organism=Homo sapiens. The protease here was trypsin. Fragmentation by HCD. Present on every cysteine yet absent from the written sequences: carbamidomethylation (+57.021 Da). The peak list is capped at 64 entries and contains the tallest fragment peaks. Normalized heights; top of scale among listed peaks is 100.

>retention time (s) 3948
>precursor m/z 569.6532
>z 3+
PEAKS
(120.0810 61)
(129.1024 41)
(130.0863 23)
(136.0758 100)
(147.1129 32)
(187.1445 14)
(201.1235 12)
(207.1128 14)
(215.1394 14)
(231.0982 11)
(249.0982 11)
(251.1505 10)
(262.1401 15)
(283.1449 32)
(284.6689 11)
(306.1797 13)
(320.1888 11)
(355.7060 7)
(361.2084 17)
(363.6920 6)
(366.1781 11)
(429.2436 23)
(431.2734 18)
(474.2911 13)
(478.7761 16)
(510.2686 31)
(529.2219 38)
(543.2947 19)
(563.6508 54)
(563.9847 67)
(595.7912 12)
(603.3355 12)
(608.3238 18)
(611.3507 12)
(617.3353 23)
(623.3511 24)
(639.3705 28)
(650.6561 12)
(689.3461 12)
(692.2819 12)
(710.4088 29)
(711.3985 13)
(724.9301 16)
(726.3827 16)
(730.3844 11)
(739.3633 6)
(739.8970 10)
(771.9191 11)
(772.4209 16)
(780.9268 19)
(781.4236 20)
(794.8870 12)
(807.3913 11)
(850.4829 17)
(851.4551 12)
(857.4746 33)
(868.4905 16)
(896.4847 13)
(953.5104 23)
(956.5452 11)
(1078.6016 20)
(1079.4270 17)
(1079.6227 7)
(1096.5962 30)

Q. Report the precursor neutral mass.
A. In daltons, 1705.938, from (m/z − 1.00728) × 3.

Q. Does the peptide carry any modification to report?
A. No, none to report.

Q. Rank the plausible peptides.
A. EELRLLGGLDHIVDK
Match confidence: 0.99
Competing matches: -

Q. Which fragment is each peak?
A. 147.1129 y1 +K, 262.1401 y2 +D, 361.2084 y3 +V, 474.2911 y4 +I, 611.3507 y5 +H, 306.1797 y5++, 726.3827 y6 +D, 363.6920 y6++, 896.4847 y8 +GL, 953.5104 y9 +G, 724.9301 y13++, 868.4905 b8, 1096.5962 b10 +LD, 617.3353 b11++ +H, 780.9268 b14++ +IVD, 129.1024 y1-H2O, 130.0863 y1-NH3, 510.2686 b4-H2O, 623.3511 b5-H2O, 850.4829 b8-H2O, 851.4551 b8-NH3, 1078.6016 b10-H2O, 608.3238 b11-H2O++, 771.9191 b14-H2O++, 772.4209 b14-NH3++, 231.0982 a2, 563.6508 precursor-H2O+++, 563.9847 precursor-NH3+++, 251.1505 int HI, 366.1781 int LDH, 781.4236 b14++ 13C

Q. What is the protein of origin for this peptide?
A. Wings apart-like protein homolog (WAPL, Q7Z5K2), residues 813 to 827.

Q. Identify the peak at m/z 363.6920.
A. m/z 363.6920 is identified as y6++, representing the last 6 residues (DHIVDK), charge 2+.

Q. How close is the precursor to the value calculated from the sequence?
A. Error in ppm: +0.9 (calculated m/z 569.6527).